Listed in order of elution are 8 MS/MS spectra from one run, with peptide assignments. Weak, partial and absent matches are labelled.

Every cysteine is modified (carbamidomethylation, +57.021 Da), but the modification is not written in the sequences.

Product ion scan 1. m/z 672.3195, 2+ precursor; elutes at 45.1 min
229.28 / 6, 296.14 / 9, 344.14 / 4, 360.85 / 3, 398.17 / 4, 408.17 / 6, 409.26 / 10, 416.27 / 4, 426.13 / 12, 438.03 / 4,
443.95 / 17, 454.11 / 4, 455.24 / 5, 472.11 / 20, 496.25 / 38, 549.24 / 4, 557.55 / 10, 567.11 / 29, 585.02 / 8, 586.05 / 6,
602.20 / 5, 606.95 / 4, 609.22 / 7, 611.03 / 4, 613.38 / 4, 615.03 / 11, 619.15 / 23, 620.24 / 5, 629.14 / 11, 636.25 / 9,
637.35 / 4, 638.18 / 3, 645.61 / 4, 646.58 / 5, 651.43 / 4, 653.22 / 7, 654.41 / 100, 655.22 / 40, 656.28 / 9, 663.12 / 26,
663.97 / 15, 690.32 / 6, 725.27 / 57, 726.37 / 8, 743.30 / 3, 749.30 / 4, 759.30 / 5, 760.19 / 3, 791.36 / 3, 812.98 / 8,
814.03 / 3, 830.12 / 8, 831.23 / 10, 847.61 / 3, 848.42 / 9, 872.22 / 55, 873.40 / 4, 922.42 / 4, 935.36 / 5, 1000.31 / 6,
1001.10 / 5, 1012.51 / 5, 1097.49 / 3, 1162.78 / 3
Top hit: DNNQFASASLDR[+6.0201]
Confidence in the match: almost certain
Could also be: nothing close
Mass error: +2.6 ppm | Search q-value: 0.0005 | Species: Mus musculus
Fragment annotation: 296.14 y(2); 344.14 b(3); 409.26 y(3); 443.95 a(4); 454.11 b(4)-H2O; 455.24 b(4)-NH3; 472.11 b(4); 496.25 y(4); 567.11 y(5); 602.20 b(5)-NH3; 615.03 y(11)++; 619.15 b(5); 620.24 b(5) 13C; 636.25 y(6)-H2O; 654.41 y(6); 655.22 y(6) 13C; 663.12 precursor-H2O++; 690.32 b(6); 725.27 y(7); 726.37 y(7) 13C; 749.30 a(7); 759.30 b(7)-H2O; 831.23 b(8)-NH3; 848.42 b(8); 872.22 y(8); 873.40 y(8) 13C; 935.36 b(9); 1097.49 y(10)-NH3

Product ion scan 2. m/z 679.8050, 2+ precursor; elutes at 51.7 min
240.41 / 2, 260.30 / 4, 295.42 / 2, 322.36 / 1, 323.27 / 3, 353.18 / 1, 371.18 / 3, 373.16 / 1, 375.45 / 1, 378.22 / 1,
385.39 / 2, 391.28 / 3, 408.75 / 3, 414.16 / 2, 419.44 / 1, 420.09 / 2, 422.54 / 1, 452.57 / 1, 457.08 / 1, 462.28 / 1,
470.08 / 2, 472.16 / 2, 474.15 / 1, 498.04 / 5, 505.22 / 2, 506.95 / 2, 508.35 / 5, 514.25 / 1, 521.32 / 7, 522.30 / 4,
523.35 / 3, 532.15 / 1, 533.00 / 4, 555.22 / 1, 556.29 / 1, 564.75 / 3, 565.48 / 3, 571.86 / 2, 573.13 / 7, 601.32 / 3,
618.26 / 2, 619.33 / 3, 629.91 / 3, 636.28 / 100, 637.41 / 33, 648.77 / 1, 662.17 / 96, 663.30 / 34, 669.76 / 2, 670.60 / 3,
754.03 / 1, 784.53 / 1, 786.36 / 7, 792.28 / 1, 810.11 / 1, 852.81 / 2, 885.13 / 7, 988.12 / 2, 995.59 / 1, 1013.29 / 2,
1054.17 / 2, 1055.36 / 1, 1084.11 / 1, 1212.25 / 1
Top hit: DTEQVDNWMSK[+6.0201]
Confidence in the match: highly likely
Could also be: nothing close
Mass error: +2.9 ppm | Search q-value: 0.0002 | Species: Mus musculus
Fragment annotation: 371.18 y(3); 571.86 y(9)++; 573.13 b(5); 786.36 y(6)

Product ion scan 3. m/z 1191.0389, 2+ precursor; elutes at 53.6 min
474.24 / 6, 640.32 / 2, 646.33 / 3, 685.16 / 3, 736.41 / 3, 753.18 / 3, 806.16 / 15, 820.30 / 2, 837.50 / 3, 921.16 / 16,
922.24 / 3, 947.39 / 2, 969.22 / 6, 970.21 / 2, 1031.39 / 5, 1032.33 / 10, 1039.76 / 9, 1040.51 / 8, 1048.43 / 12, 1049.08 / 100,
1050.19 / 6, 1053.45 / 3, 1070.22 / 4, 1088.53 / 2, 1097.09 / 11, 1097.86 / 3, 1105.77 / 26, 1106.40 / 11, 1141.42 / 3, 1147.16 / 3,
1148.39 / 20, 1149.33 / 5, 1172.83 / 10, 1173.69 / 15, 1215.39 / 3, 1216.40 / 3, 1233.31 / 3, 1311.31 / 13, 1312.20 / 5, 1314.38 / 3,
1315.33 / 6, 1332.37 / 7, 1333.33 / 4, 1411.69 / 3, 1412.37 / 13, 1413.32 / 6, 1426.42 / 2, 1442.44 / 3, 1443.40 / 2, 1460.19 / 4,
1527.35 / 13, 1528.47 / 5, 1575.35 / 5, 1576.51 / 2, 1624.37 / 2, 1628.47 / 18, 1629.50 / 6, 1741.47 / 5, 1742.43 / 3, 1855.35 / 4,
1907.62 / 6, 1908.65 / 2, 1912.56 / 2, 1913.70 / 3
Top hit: VANPSGNLTDTYVQDCGDGTYK[+6.0201]
Confidence in the match: almost certain
Could also be: nothing close
Mass error: +2.0 ppm | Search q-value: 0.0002 | Species: Mus musculus
Fragment annotation: 753.18 b(8); 806.16 y(7); 921.16 y(8); 922.24 y(8) 13C; 969.22 b(10); 970.21 b(10) 13C; 1032.33 y(9)-NH3; 1039.76 y(19)-H2O++; 1049.08 y(9) or y(19)++; 1070.22 b(11); 1105.77 y(20)++; 1141.42 y(21)++; 1148.39 y(10); 1149.33 y(10) 13C; 1215.39 b(12)-H2O; 1233.31 b(12); 1311.31 y(11); 1312.20 y(11) 13C; 1314.38 b(13)-H2O; 1315.33 b(13)-NH3; 1332.37 b(13); 1333.33 b(13) 13C; 1412.37 y(12); 1413.32 y(12) 13C; 1442.44 b(14)-H2O; 1527.35 y(13); 1528.47 y(13) 13C; 1628.47 y(14); 1629.50 y(14) 13C; 1741.47 y(15); 1742.43 y(15) 13C; 1907.62 b(18); 1908.65 b(18) 13C; 1912.56 y(17); 1913.70 y(17) 13C

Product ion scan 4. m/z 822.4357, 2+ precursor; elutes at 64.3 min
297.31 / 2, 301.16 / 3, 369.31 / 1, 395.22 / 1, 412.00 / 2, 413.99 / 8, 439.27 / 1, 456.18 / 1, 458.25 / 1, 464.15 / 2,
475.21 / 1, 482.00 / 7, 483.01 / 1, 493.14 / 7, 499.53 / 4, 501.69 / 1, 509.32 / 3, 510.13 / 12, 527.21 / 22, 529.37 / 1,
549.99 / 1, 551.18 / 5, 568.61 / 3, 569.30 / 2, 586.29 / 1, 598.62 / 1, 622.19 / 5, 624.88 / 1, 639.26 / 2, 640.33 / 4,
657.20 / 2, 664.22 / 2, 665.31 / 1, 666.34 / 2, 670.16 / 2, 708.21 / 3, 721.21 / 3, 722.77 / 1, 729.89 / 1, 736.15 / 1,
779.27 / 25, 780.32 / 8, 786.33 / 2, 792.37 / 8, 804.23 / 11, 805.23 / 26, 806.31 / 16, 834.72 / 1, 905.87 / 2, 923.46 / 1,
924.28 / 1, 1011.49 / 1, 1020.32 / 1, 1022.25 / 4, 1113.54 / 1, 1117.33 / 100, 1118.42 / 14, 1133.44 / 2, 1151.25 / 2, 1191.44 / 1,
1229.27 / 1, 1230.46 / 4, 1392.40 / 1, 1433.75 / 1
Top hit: LDANIPEVAVEGPEGK[+6.0201]
Confidence in the match: almost certain
Could also be: nothing close
Mass error: +3.6 ppm | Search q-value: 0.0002 | Species: Mus musculus
Fragment annotation: 413.99 b(4); 493.14 y(5); 509.32 b(5)-H2O; 510.13 b(5)-NH3; 527.21 b(5); 622.19 y(6); 708.21 y(14)++; 721.21 y(7); 792.37 y(8); 1022.25 b(10); 1117.33 y(11); 1118.42 y(11) 13C; 1151.25 b(11); 1230.46 y(12)

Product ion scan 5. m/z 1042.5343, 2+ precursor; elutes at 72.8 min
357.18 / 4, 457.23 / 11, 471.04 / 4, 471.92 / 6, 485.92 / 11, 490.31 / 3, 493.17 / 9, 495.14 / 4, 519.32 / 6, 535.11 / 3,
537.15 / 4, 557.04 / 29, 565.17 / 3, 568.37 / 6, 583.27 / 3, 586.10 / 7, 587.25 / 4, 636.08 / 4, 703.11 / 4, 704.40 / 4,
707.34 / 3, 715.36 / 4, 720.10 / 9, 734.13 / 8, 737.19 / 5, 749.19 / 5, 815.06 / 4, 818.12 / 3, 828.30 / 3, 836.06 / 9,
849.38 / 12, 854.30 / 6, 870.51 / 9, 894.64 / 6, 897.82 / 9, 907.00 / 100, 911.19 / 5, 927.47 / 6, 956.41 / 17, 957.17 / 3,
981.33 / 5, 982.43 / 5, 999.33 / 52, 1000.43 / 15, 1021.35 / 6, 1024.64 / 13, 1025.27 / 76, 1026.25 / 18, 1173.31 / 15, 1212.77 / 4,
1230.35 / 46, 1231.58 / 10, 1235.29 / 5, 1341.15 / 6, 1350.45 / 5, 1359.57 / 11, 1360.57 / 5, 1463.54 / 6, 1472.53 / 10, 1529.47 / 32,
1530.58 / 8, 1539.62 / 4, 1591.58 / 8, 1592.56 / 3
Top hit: GDVPSVGLEGPNIDLQGPEGK[+6.0201]
Confidence in the match: almost certain
Could also be: nothing close
Mass error: +0.6 ppm | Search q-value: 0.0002 | Species: Mus musculus
Fragment annotation: 493.17 y(5); 537.15 b(6)-H2O; 707.34 b(8)-H2O; 734.13 y(7); 836.06 b(9)-H2O; 849.38 y(8) or y(17)-H2O++; 854.30 b(9); 897.82 y(18)-H2O++; 907.00 y(18)++; 911.19 b(10); 956.41 y(19)++; 1173.31 y(11); 1230.35 y(12); 1235.29 b(13); 1350.45 b(14); 1359.57 y(13); 1360.57 y(13) 13C; 1463.54 b(15); 1472.53 y(14); 1529.47 y(15); 1530.58 y(15) 13C; 1591.58 b(16); 1592.56 b(16) 13C

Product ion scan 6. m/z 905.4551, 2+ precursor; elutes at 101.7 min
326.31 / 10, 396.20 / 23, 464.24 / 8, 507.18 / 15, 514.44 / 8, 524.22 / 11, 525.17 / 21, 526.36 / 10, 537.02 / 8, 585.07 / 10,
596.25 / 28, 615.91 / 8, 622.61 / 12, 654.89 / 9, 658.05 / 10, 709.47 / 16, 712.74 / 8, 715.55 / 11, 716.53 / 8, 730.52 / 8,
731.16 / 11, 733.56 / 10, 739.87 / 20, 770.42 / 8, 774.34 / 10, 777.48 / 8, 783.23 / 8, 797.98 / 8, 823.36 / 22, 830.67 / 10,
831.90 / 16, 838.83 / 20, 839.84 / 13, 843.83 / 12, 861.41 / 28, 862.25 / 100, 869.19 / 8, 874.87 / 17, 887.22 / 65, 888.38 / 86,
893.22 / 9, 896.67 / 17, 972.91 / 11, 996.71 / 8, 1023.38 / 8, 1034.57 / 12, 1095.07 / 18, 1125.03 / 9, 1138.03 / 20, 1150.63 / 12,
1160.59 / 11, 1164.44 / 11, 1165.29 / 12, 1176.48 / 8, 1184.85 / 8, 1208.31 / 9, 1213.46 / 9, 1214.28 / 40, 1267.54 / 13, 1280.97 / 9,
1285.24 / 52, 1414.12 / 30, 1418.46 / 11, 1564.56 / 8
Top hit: DMLLELEEQLAESQR[+6.0201]
Confidence in the match: about even
Could also be: nothing close
Fragment annotation: 396.20 y(3); 507.18 y(4)-H2O; 525.17 y(4); 526.36 y(4) 13C; 596.25 y(5); 709.47 y(6); 896.67 precursor-H2O++; 1208.31 y(10); 1214.28 b(10); 1267.54 b(11)-H2O

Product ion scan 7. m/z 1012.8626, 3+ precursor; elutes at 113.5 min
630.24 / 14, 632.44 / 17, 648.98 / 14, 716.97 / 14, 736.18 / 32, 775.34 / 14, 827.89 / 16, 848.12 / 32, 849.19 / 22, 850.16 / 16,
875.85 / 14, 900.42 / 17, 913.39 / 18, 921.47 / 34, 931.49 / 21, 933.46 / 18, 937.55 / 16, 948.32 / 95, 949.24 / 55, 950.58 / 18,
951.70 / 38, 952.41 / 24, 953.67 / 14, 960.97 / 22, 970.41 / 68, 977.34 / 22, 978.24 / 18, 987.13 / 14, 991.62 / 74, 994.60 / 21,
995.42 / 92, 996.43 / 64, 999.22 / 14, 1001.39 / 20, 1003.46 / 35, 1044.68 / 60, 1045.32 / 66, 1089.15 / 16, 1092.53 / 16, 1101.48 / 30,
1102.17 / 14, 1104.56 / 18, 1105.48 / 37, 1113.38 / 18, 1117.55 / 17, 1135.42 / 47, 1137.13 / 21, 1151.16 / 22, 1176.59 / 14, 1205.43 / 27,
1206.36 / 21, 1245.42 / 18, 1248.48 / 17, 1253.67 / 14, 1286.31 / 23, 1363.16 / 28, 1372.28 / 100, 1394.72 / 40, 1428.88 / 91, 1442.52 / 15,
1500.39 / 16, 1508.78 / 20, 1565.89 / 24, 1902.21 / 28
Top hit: AFADAMEVIPSTLAENAGLNPISTVTELR[+6.0201]
Confidence in the match: about even
Could also be: nothing close
Fragment annotation: 736.18 b(7); 948.32 b(9); 949.24 b(9) 13C; 951.70 b(19)++; 1044.68 y(20)++; 1092.53 y(21)-H2O++; 1101.48 y(21)++; 1104.56 b(22)-H2O++ or a(11); 1113.38 b(22)++; 1117.55 y(10)-H2O; 1135.42 y(10); 1151.16 y(22)++; 1205.43 a(12); 1248.48 y(11); 1363.16 b(27)-H2O++; 1372.28 b(27)++; 1428.88 b(28)++

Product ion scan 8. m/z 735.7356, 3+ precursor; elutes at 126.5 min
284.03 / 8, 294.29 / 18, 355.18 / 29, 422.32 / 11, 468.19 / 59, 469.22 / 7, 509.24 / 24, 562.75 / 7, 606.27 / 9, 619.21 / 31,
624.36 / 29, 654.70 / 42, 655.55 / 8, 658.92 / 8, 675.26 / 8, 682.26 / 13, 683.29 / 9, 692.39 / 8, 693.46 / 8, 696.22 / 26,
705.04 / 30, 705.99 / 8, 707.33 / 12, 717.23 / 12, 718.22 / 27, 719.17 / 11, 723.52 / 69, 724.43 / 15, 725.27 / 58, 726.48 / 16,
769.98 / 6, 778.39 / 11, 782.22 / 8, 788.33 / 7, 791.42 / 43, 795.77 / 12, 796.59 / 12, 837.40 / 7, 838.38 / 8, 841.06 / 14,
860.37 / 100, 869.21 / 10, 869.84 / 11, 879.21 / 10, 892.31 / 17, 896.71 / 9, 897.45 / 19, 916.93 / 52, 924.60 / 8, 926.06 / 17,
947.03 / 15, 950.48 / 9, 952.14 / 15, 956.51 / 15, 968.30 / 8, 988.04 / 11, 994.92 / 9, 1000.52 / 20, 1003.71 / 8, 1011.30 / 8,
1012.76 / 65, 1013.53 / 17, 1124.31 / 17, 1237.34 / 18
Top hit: DPAALPALFDLLATATDSQIR[+6.0201]
Confidence in the match: almost certain
Could also be: nothing close
Mass error: +3.0 ppm | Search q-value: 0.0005 | Species: Mus musculus
Fragment annotation: 284.03 b(3); 294.29 y(2); 355.18 b(4); 422.32 y(3); 468.19 b(5); 469.22 b(5) 13C; 509.24 y(4); 562.75 b(11)++; 606.27 y(5)-H2O; 619.21 b(12)++; 624.36 y(5); 654.70 b(13)++; 707.33 y(6)-H2O; 725.27 y(6); 778.39 y(7)-H2O; 782.22 b(16)-H2O++; 791.42 b(16)++; 860.37 y(16)-H2O++; 869.84 y(16)++; 892.31 b(18)++; 897.45 y(8); 916.93 y(17)-H2O++; 926.06 y(17)++; 950.48 y(9)-H2O; 956.51 b(19)++; 968.30 y(9); 1011.30 b(10); 1012.76 b(20)++

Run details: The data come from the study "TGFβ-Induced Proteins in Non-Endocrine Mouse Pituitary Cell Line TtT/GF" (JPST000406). The sample originates from Mus musculus. The sample: strain: TtT/GF; material: cultured cells; silac mix: vehicle (light) and SB431542 TGFβ receptor I inhibitor (heavy); fraction: fraction 1. Proteins were subjected to digestion with trypsin. The instrument used was LTQ Orbitrap. The fragment scans are low resolution (about ±0.5 m/z).